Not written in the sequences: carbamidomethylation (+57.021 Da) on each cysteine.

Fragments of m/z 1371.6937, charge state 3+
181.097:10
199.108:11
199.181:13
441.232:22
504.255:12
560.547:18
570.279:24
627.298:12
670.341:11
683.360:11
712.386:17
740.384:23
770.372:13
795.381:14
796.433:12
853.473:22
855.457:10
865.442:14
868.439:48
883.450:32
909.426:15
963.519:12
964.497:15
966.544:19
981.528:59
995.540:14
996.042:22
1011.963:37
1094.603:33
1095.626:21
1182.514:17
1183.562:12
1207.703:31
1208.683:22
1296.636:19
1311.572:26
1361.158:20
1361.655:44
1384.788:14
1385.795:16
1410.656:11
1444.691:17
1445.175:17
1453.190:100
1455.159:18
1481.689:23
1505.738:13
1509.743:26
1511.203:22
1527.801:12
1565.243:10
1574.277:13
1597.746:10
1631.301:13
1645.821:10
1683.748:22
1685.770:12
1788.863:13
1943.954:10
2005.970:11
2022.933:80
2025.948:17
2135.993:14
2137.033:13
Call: IIPTLEEGLQLPSPTATSQLPLESDAVECLNYQHYKG picked at isotope +1
ID confidence: probable, 90%
Not ruled out: none close
Mods: only the fixed ones
Calculated mass: 4111.0460 Da
Bond coverage: 16 of 36
Protein match: Heterogeneous nuclear ribonucleoprotein K (HNRNPK, P61978)
Residues: 104-140
Protein's organism: Homo sapiens
Precursor neutral mass: 4112.059 Da (M+1 peak)
Interpreted peaks: y26++ at 1453.190, y17 at 2022.933, y24++ M+1 at 1361.655, y17++ at 1011.963, b10 at 1094.603, b11 at 1207.703, y10 at 1311.572, y27++ at 1509.743, int PTLEE at 570.279, y12 at 1481.689, int PTLE at 441.232, b8 at 853.473, y14 at 1683.748, y24++ at 1361.158, b9 at 966.544, y9 at 1182.514, y26-NH3++ at 1444.691, y7 at 909.426, y18 at 2135.993, y6 at 795.381, a2 at 199.181, int PTLEEG at 627.298, y4 at 504.255, b7 at 796.433, y11 at 1410.656, int PT at 199.108, int PT-H2O at 181.097, y28-NH3++ at 1565.243

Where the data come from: The sample derives from Homo sapiens. Sample conditions: strain: NB4; material: cells; medium: RPMI-1640; method: label-free nanoLC-MS/MS, Q Exactive, Top10 HCD. MS/MS fragmentation: HCD.